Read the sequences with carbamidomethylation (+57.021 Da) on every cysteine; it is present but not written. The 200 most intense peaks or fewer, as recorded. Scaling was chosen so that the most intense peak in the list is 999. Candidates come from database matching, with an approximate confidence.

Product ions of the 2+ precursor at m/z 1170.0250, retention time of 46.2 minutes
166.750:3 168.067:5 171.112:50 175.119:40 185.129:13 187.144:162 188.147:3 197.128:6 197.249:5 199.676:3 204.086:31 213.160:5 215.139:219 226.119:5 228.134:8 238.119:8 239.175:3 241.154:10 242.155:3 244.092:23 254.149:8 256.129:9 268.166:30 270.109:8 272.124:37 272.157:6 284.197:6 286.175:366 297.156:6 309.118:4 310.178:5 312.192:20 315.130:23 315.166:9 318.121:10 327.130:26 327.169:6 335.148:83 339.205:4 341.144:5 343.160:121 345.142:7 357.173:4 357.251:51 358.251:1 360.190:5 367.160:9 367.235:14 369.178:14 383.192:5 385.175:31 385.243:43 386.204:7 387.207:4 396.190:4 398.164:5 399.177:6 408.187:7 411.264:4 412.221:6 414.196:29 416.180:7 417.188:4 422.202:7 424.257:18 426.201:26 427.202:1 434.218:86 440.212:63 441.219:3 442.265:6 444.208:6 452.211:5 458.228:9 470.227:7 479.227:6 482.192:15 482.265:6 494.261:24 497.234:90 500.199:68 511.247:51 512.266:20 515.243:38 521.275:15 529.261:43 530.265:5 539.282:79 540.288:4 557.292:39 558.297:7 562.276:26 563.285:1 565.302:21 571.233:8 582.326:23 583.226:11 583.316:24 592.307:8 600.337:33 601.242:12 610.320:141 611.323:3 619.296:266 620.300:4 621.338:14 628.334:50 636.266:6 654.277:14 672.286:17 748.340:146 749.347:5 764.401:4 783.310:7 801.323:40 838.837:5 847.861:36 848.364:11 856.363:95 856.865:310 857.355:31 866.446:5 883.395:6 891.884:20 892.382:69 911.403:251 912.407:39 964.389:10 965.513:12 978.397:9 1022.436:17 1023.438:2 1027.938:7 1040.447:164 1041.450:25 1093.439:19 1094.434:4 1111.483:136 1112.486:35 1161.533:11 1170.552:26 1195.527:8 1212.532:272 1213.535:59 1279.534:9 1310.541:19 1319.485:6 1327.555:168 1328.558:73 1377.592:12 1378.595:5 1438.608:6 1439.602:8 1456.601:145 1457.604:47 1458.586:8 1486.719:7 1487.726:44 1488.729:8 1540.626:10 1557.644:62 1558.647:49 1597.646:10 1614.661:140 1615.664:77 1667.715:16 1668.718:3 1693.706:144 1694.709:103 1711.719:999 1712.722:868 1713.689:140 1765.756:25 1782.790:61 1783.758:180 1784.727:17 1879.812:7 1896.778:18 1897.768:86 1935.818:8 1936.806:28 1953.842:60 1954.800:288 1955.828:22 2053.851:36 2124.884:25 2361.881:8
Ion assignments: {"171.112": "internal AV", "175.119": "y1", "185.129": "internal IA", "187.144": "a2", "188.147": "a2 13C", "197.128": "b2-H2O", "215.139": "b2", "226.119": "internal APG", "228.134": "internal QV", "238.119": "internal PGT-H2O", "244.092": "internal GDA", "256.129": "internal PGT", "268.166": "b3-H2O", "272.124": "internal VGD", "284.197": "internal IAV", "286.175": "b3", "315.130": "internal EGQ", "318.121": "y2-NH3", "335.148": "y2", "341.144": "internal GDAP", "343.160": "internal AVGD", "357.251": "a4", "358.251": "a4 13C", "367.235": "b4-H2O", "385.243": "b4", "414.196": "internal EGQV", "424.257": "b5-H2O", "434.218": "y3", "442.265": "b5", "500.199": "internal PGTED", "539.282": "b6-H2O", "540.288": "b6-H2O 13C", "557.292": "b6", "558.297": "b6 13C", "562.276": "y4", "600.337": "a7", "601.242": "internal PGTEDT", "610.320": "b7-H2O", "611.323": "b7-H2O 13C", "619.296": "y5", "620.300": "y5 13C", "628.334": "b7", "748.340": "y6", "749.347": "y6 13C", "856.363": "y15++", "891.884": "y16++", "911.403": "y7", "912.407": "y7 13C", "1022.436": "y8-H2O", "1023.438": "y8-H2O 13C", "1040.447": "y8", "1041.450": "y8 13C", "1111.483": "y9", "1112.486": "y9 13C", "1212.532": "y10", "1213.535": "y10 13C", "1310.541": "y11-NH3", "1327.555": "y11", "1328.558": "y11 13C", "1456.601": "y12", "1457.604": "y12 13C", "1540.626": "y13-NH3", "1557.644": "y13", "1558.647": "y13 13C", "1597.646": "y14-NH3", "1614.661": "y14", "1615.664": "y14 13C", "1693.706": "y15-H2O", "1694.709": "y15-H2O 13C", "1711.719": "y15", "1712.722": "y15 13C", "1897.768": "y17", "1936.806": "y18-H2O", "1954.800": "y18"}
Best match: TIAVGDAPGTEDTAEYEGQVCR [99%]
Modified residues: only the fixed ones
Monoisotopic mass: 2338.0383 Da
Precursor error: -1.2 ppm
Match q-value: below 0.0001
Source protein: tRNA-binding domain-containing protein (SMACR_01042, A0A8S8ZTN3)
Protein's organism: Sordaria macrospora
Observed mass: 2338.035 Da
Order taken from the database: T1-I2

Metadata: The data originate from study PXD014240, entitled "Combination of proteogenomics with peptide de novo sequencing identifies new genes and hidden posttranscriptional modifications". Organism(s): Sordaria macrospora. The sample: strain: R19027 (wild type); genotype: wild type; genome: PRJNA391581; material: mycelium; time: 7 days; medium: BMM liquid medium; method: trypsin digestion, pH 8. The proteins were cleaved with trypsin.